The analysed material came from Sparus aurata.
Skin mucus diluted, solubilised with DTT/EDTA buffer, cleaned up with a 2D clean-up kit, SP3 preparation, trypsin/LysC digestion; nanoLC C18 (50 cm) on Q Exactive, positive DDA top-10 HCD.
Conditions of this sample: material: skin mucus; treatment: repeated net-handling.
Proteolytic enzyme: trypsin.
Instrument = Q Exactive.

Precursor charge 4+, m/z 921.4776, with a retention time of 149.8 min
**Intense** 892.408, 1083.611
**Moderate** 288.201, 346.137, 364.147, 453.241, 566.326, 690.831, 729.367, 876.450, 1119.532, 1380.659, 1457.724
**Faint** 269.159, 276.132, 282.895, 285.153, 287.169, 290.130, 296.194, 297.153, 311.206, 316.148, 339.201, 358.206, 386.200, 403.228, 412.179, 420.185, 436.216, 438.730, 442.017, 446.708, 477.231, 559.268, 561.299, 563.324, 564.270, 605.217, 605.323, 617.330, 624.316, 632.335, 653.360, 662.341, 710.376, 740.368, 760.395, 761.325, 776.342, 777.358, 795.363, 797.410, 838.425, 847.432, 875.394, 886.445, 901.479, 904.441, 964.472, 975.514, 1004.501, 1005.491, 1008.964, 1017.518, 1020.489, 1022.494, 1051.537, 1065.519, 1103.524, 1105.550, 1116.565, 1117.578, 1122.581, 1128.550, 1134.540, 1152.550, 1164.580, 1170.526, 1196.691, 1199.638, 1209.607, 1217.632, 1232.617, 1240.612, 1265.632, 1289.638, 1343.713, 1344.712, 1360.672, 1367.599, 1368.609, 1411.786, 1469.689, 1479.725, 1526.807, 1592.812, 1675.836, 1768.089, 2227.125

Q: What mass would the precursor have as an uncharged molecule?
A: 3681.881 Da, from (m/z − 1.00728) × 4.

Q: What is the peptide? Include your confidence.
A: DTFLKPDFTSLDVLTFAGSGIPAGINIPNYDDIR (confidence 90%)

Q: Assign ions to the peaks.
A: 276.132 = internal FAG; 285.153 = internal GIN; 288.201 = y2; 316.148 = internal SLD; 339.201 = internal GIPA; 346.137 = b3-H2O; 364.147 = b3; 386.200 = y3-NH3; 403.228 = y3; 446.708 = y7^2; 453.241 = internal PAGIN; 477.231 = b4; 566.326 = internal PAGINI; 605.217 = internal PNYDD; 605.323 = b5; 624.316 = b11-H2O^2; 690.831 = b12^2; 729.367 = y13^2; 740.368 = b13^2; 795.363 = y6; 838.425 = b15-H2O^2; 847.432 = b15^2; 886.445 = y17^2; 892.408 = y7; 964.472 = b8; 1005.491 = y8; 1065.519 = b9; 1119.532 = y9; 1134.540 = b10-H2O; 1152.550 = b10; 1209.607 = y23^2; 1232.617 = y10; 1265.632 = b11; 1289.638 = y11; 1360.672 = y12; 1380.659 = b12; 1457.724 = y13; 1479.725 = b13; 1592.812 = b14; 1675.836 = b15-H2O